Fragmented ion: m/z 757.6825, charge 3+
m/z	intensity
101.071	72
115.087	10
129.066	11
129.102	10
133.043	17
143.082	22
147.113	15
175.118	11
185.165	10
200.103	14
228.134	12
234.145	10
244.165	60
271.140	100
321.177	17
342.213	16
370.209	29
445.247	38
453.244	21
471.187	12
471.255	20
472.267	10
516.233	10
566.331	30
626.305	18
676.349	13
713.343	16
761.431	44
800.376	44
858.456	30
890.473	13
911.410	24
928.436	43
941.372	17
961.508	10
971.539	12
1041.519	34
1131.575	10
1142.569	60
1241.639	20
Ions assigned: 147.113 [y1 +K]; 244.165 [y2 +P]; 858.456 [y8]; 971.539 [y9 +I]; 1131.575 [y10 +C[+57.0215]]; 941.372 [b7]; 471.187 [b7^2]; 129.102 [y1-H2O]; 911.410 [y16-NH3^2]; 101.071 [imm(Q)]; 133.043 [imm(C(cam))]
Best match: [+57.0215]-KC[+57.0215]SYTEDAQC[+57.0215]IDGTIEVPK 25%; alternatively KC[+57.0215]SYTE[+57.0215]DAQC[+57.0215]IDGTIEVPK 5%
The fragments leave the site open.

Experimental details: The sample material stems from Homo sapiens. Sample conditions: material: blood plasma; clinical group: intubated premature infant with lung injury. Protein digestion was performed with trypsin. Fragmentation: HCD; instrument: Q Exactive.